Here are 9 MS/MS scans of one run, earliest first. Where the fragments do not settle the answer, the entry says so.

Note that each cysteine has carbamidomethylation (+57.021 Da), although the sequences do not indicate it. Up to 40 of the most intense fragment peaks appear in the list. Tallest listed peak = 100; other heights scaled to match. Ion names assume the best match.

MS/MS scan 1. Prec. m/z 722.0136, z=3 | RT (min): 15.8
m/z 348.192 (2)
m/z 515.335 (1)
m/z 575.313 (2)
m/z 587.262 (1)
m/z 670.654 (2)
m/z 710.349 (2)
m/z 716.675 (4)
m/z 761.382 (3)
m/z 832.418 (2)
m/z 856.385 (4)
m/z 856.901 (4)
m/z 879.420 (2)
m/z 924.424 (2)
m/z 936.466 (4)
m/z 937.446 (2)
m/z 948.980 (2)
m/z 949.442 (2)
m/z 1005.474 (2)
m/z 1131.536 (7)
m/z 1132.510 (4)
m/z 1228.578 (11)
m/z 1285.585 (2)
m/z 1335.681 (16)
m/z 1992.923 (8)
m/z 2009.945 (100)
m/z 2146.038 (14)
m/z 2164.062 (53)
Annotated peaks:
348.192 → y3 +NSK
575.313 → y6 +GGI
761.382 → y8 +GE
832.418 → y9 +A
1131.536 → y12 +P[Oxidation]GE
1228.578 → y13 +P
1285.585 → y14 +G
856.385 → y18²⁺
2009.945 → y21 +P[Oxidation]GK
1005.474 → y21²⁺
670.654 → y21³⁺
879.420 → b9
936.466 → b10 +G
1992.923 → y21-NH3
Interpretation: GPP[Oxidation]GKP[Oxidation]GQQGPP[Oxidation]GEAGEGGINSK (0.35)

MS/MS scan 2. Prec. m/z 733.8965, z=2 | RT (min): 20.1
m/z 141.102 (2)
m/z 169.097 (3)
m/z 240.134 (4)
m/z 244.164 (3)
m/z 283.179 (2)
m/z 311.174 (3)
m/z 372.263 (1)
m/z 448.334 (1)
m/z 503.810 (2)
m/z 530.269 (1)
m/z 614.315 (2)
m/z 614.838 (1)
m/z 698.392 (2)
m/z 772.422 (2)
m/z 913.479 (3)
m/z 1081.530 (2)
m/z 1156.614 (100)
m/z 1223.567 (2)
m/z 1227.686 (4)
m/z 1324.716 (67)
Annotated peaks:
244.164 → y2 +PK
372.263 → y3 +K
772.422 → y7
1156.614 → y11
1324.716 → y13 +PA
240.134 → b3 +AAP
311.174 → b4 +A
283.179 → a4
141.102 → int AP-CO
169.097 → int AP
Interpretation: AAPAPSTVEEAAKPK (0.90)
Molecular formula: C64H107N17O22; Calculated mass: 1465.7777 Da; Matched intensity: 90%; Bond coverage: 6 of 14; Residues whose order the peaks leave open: P5-V8, E9-A12, P14-K15

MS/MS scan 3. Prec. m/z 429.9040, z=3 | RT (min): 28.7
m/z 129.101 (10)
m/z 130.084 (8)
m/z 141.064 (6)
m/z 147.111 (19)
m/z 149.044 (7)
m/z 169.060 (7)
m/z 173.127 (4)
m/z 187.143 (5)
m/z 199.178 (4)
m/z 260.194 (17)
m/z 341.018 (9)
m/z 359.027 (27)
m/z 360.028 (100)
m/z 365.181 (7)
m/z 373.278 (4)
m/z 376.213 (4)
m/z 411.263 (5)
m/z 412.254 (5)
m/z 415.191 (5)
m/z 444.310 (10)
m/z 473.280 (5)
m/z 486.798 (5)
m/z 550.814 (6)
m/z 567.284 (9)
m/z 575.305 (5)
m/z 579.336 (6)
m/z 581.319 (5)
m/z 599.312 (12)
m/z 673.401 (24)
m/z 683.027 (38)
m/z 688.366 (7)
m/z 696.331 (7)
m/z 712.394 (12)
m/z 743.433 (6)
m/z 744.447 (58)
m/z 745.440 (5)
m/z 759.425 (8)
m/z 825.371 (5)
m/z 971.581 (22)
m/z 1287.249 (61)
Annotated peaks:
147.111 → y1 +K
260.194 → y2 +I
373.278 → y3 +L
187.143 → y3²⁺
444.310 → y4 +A
971.581 → y8
550.814 → y9²⁺ +E
129.101 → y1-H2O
130.084 → y1-NH3
169.060 → b2-H2O
567.284 → b5-H2O
696.331 → b6-H2O
825.371 → b7-H2O
415.191 → int REE
Interpretation: EGELREEALIK at M+1 (0.99)
Molecular formula: C55H95N15O20; Calculated mass: 1285.6878 Da; Matched intensity: 24%; Bond coverage: 6 of 10; Residues whose order the peaks leave open: E1-G2, L4-E7

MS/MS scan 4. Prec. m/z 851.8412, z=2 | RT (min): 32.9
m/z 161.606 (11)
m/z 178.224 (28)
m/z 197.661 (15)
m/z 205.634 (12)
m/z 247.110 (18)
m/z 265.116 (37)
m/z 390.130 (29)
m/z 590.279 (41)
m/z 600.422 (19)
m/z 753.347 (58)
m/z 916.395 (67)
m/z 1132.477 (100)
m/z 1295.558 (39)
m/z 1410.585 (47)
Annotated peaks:
590.279 → y5
753.347 → y6 +Y
916.395 → y7 +Y
1132.477 → y9 +SE
1295.558 → y10 +Y
1410.585 → y11 +D
390.130 → b3-H2O
265.116 → a2
Interpretation: EYDYSEYYGQEQ[Deamidated]K (0.50) or EYDYSEYYGQ[Deamidated]EQK (0.45)

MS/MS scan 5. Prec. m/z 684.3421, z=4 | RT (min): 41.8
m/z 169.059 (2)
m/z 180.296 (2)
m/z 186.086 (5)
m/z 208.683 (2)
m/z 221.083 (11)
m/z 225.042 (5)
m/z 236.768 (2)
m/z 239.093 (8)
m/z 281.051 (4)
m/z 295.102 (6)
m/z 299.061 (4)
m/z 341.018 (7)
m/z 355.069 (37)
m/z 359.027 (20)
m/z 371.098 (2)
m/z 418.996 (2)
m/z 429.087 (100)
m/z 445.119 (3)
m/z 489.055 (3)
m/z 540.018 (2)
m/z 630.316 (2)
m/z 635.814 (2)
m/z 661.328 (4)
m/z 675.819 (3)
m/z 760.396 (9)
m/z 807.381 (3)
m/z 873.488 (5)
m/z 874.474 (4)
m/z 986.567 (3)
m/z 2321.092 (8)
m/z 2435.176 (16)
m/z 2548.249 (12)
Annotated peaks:
661.328 → y6
760.396 → y7 +V
873.488 → y8 +I
986.567 → y9 +L
2435.176 → y22
2548.249 → y23 +L
186.086 → b2 +AN
169.059 → b2-NH3
Interpretation: ANLNTDDRSM[Oxidation]LDSGQLLIVEGDGRK at M+1 (0.90)
Molecular formula: C111H189N35O43S; Calculated mass: 2732.3399 Da; Matched intensity: 19%; Bond coverage: 6 of 24; Residues whose order the peaks leave open: A1-N2, N4-L16, E20-K25

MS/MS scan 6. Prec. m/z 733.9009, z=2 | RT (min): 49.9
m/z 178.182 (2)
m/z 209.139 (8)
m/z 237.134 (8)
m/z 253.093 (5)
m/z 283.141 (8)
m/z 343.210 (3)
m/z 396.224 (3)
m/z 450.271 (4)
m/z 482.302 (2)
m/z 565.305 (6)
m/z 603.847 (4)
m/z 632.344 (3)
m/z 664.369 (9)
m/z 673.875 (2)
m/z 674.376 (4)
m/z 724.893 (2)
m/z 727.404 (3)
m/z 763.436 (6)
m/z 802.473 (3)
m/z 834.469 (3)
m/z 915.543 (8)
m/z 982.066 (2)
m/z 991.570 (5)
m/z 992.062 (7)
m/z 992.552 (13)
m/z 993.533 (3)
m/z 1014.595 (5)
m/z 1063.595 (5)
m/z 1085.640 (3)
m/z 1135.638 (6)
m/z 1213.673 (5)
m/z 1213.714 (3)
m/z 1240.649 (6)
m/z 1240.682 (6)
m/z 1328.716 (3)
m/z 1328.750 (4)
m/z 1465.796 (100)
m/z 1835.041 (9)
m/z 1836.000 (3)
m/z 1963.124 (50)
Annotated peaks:
343.210 → y3 +PAR
802.473 → y7
915.543 → y8 +I
1014.595 → y9 +V
1085.640 → y10 +A
1213.714 → y11 +Q
1328.716 → y12 +D
253.093 → b2 +HD
724.893 → p-NH3²⁺
1465.796 → p
Interpretation: HDQAVIQAFLPAR at M+1 (0.90)
Molecular formula: C66H104N20O18; Calculated mass: 1464.7837 Da; Matched intensity: 40%; Bond coverage: 7 of 12; Residues whose order the peaks leave open: Q7-L10, P11-R13

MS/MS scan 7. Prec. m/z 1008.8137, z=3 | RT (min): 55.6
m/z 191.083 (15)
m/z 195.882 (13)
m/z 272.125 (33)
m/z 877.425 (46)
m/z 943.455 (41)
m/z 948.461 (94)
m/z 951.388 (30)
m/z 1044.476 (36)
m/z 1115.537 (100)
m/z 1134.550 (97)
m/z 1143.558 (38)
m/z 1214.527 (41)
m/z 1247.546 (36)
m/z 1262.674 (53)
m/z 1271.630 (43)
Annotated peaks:
943.455 → y7
1115.537 → y9 +AT
1271.630 → y11 +GV
877.425 → b7
948.461 → b8 +A
1134.550 → b9 +W
Interpretation: SRIDEYLAWQQTNM[Oxidation]GVATTEYFQQK at M+1 (0.90)
Molecular formula: C133H199N35O44S; Calculated mass: 3022.4131 Da; Matched intensity: 59%; Bond coverage: 6 of 24; Residues whose order the peaks leave open: S1-L7, Q10-M14, G15-V16, A17-T18, T19-K25

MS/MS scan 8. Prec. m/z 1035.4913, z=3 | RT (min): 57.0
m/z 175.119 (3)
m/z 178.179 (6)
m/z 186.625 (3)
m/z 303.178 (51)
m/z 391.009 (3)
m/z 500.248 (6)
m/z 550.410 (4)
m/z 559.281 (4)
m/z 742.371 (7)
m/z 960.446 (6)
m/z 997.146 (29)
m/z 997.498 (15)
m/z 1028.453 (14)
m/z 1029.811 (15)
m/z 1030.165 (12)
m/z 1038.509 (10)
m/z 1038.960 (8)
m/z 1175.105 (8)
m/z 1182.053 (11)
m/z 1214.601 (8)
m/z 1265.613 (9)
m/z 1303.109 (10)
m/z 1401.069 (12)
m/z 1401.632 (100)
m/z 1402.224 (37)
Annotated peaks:
175.119 → y1 +R
303.178 → y2 +Q
960.446 → y8
1038.509 → y18²⁺
500.248 → b4
742.371 → b6 +LE
1028.453 → b9 +NGD
Interpretation: DRLDLENGDEEALFAAVERPSTEQDQR at M+1 (0.55)

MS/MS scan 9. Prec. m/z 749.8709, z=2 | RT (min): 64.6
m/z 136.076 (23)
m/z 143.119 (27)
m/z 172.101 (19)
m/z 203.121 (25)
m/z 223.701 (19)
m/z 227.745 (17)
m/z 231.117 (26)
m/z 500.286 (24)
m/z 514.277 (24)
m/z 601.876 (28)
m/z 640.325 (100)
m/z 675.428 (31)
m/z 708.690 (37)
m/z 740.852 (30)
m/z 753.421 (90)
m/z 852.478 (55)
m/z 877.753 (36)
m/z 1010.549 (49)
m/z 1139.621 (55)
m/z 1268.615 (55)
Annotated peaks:
640.325 → y5
852.478 → y7 +VL
1010.549 → y9 +SA
231.117 → b2 +VM
203.121 → a2
Interpretation: VMEESAVLGFFNR (0.90)
Molecular formula: C67H103N17O20S; Calculated mass: 1497.7286 Da; Matched intensity: 33%; Bond coverage: 4 of 12; Residues whose order the peaks leave open: V1-M2, S5-A6, V7-L8, G9-R13

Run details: Species: Drosophila melanogaster. Sample conditions: strain: S2 cells; material: nuclear extract; extract: immunoprecipitation eluate. Protease for the digest: trypsin. Note that the instrument was Orbitrap Fusion Lumos.